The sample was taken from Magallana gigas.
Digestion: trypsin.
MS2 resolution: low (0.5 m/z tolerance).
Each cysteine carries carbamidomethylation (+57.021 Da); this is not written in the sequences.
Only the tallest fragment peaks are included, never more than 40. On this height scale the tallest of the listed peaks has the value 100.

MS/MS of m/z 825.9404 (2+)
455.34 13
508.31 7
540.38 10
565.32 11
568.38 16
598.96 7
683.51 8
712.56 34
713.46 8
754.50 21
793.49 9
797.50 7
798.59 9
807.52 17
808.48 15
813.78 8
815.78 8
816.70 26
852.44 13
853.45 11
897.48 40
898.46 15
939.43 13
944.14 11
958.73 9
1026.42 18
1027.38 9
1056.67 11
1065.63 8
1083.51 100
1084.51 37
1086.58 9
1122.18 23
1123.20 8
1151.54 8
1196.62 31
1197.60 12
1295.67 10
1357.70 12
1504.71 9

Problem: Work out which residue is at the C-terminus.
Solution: K = lysine.

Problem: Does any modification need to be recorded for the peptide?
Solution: No, none.

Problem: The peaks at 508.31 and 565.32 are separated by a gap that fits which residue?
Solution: The spacing comes out at 57.01. That corresponds to glycine (G), residue mass 57.02.

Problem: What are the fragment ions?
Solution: [(508.31, "y4"), (565.32, "y5 +G"), (712.56, "y6 +F"), (897.48, "y8 +GQ"), (1026.42, "y9 +E"), (1083.51, "y10 +G"), (1196.62, "y11 +L"), (598.96, "y11^2+"), (1295.67, "y12 +V"), (455.34, "b4"), (568.38, "b5 +L"), (754.50, "b7 +GE"), (939.43, "b9 +GQ"), (1086.58, "b10 +F"), (1357.70, "b13 +GDV"), (1504.71, "b14 +F"), (1065.63, "y10-H2O"), (793.49, "b8-H2O"), (540.38, "a5"), (713.46, "y6 isotope"), (898.46, "y8 isotope"), (1027.38, "y9 isotope"), (1084.51, "y10 isotope"), (1197.60, "y11 isotope")]

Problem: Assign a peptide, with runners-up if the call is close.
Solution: LLEVLGEGQFGDVFK
Match confidence: almost certain, 99%

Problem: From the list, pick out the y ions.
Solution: y4, y5, y6, y8, y9, y10, y11 and y12.

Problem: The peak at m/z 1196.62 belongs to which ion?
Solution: Identity of m/z 1196.62: y11 - the last 11 residues (LGEGQFGDVFK), charge 1+.